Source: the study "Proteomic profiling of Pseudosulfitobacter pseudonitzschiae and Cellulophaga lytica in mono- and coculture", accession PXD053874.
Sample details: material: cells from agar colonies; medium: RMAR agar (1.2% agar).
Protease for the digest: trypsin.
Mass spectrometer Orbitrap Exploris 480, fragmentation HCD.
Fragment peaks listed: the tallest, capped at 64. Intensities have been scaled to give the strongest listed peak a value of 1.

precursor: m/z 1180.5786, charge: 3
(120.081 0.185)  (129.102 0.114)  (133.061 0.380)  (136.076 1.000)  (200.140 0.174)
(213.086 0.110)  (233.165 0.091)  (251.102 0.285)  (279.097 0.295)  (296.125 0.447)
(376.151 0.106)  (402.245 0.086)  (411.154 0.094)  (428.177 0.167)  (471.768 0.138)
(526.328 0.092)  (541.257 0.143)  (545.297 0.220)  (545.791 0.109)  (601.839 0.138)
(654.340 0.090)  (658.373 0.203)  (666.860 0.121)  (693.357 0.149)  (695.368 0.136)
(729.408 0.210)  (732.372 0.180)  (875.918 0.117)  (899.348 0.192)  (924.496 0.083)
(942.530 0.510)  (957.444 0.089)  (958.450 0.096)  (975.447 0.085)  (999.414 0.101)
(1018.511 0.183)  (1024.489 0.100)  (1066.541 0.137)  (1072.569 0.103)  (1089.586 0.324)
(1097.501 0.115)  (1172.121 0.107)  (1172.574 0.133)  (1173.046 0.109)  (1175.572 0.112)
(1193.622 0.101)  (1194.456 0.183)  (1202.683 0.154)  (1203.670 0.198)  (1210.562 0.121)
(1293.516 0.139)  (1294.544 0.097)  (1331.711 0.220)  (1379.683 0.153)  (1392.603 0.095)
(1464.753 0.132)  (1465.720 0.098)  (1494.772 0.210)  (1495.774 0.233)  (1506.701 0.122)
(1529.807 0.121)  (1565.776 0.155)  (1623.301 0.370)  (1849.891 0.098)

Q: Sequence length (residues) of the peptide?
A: It has 33 residues.

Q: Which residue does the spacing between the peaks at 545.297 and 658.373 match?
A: The difference is 113.076, which corresponds to leucine or isoleucine (L/I), residue mass 113.084.

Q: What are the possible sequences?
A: TSLDKLANVFIEYPDTNILVVGHTDSSGAADYN - 0.99

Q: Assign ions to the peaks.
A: 133.061: y1, 296.125: y2, 411.154: y3, 899.348: y9, 1194.456: y12, 1293.516: y13, 1392.603: y14, 545.297: b5, 658.373: b6, 729.408: b7, 942.530: b9, 471.768: b9^2, 1089.586: b10, 1202.683: b11, 601.839: b11^2, 1331.711: b12, 1494.772: b13, 1465.720: b27^2, 279.097: y2-NH3, 1072.569: b10-NH3, 1193.622: b22-NH3^2, 213.086: int(PD), 376.151: int(YPD), 428.177: int(PDTN), 541.257: int(PDTNI), 654.340: int(PDTNIL), 120.081: imm(F), 136.076: imm(Y), 1495.774: b13 iso1

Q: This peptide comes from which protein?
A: OmpA/MotB domain protein (Celly_1728, F0RBD0, Cellulophaga lytica), residues 131 to 163.

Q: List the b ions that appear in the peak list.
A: b5, b6, b7, b9, b10, b11, b12, b13 and b27.

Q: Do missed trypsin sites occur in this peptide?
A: Yes; the enzyme missed 1, after K5.

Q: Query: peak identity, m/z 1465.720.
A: The m/z 1465.720 peak is b27^2, meaning the first 27 residues (TSLDKLANVFIEYPDTNILVVGHTDSS), charge 2+.